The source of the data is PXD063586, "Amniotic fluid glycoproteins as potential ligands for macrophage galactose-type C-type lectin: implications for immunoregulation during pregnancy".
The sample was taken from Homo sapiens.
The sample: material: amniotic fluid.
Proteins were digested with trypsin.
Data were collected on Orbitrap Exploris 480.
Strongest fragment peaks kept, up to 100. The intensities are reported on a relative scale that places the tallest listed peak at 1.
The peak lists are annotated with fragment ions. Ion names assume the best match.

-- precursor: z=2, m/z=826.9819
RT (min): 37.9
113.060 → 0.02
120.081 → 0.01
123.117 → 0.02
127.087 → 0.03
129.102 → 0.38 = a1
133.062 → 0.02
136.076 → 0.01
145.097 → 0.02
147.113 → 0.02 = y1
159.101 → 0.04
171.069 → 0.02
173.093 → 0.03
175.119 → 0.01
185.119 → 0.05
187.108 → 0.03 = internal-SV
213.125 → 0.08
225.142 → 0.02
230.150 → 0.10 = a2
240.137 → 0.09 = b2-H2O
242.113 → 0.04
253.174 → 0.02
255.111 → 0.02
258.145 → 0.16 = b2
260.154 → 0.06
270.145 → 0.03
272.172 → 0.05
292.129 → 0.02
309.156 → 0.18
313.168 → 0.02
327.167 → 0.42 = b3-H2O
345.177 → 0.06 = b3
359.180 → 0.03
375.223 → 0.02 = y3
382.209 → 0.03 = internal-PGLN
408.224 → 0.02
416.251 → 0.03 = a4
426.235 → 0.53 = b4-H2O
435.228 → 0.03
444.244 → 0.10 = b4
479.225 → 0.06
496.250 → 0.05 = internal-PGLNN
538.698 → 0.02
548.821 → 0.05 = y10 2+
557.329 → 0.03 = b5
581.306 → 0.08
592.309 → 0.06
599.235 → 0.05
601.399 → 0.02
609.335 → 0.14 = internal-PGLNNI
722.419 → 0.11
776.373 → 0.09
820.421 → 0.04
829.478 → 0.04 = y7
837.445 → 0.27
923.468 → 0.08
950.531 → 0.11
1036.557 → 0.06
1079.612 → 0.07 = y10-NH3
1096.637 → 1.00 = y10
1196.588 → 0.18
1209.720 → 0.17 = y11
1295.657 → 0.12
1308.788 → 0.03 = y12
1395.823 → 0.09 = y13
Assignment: (+57.02)-VTSVIPGLNNIIDIK
ID confidence: medium
Also possible: none in contention
Observed mass: 1651.949 Da